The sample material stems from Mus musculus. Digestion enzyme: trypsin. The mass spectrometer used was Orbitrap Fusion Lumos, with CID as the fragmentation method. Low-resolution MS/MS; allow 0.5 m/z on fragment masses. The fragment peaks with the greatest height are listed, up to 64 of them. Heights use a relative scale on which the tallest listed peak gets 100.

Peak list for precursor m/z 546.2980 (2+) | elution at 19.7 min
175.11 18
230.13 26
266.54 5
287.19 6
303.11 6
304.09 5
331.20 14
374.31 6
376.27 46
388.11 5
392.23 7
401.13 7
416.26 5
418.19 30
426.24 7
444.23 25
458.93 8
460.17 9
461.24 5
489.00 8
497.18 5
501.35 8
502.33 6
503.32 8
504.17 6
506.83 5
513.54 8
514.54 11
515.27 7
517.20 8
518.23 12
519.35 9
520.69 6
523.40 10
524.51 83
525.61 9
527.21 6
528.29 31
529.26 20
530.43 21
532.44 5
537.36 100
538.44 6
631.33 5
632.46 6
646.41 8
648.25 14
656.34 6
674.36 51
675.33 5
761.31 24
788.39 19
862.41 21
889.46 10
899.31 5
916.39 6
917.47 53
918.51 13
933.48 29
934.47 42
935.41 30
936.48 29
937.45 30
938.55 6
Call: (+229.16)-TLTENER - 0.95
Chemical formula: C42[13C]4H79N12[15N]O17
Intensity explained: 42%
Protein match: Ribonuclease H2 subunit A (Rnaseh2a, Q9CWY8)
Position in protein: 70-76
Measured neutral mass: 1090.581 Da
Residues the ladder does not order: T3-E4
Peak identities:
175.11 18 y1
230.13 26 unassigned
266.54 5 unassigned
287.19 6 y2-NH3
303.11 6 a1
304.09 5 y2
331.20 14 b1
374.31 6 unassigned
376.27 46 unassigned
388.11 5 unassigned
392.23 7 unassigned
401.13 7 y3-NH3
416.26 5 a2
418.19 30 y3
426.24 7 b2-H2O
444.23 25 b2
458.93 8 unassigned
460.17 9 unassigned
461.24 5 unassigned
489.00 8 unassigned
497.18 5 unassigned
501.35 8 unassigned
502.33 6 unassigned
503.32 8 unassigned
504.17 6 unassigned
506.83 5 unassigned
513.54 8 unassigned
514.54 11 unassigned
515.27 7 unassigned
517.20 8 a3
518.23 12 unassigned
519.35 9 unassigned
520.69 6 unassigned
523.40 10 unassigned
524.51 83 unassigned
525.61 9 unassigned
527.21 6 unassigned
528.29 31 unassigned
529.26 20 unassigned
530.43 21 unassigned
532.44 5 unassigned
537.36 100 precursor-H2O 2+
538.44 6 unassigned
631.33 5 y5-NH3
632.46 6 unassigned
646.41 8 a4
648.25 14 y5
656.34 6 b4-H2O
674.36 51 b4
675.33 5 b4 M+1
761.31 24 y6
788.39 19 b5
862.41 21 unassigned
889.46 10 a6
899.31 5 unassigned
916.39 6 unassigned
917.47 53 b6
918.51 13 b6 M+1
933.48 29 unassigned
934.47 42 unassigned
935.41 30 unassigned
936.48 29 unassigned
937.45 30 unassigned
938.55 6 unassigned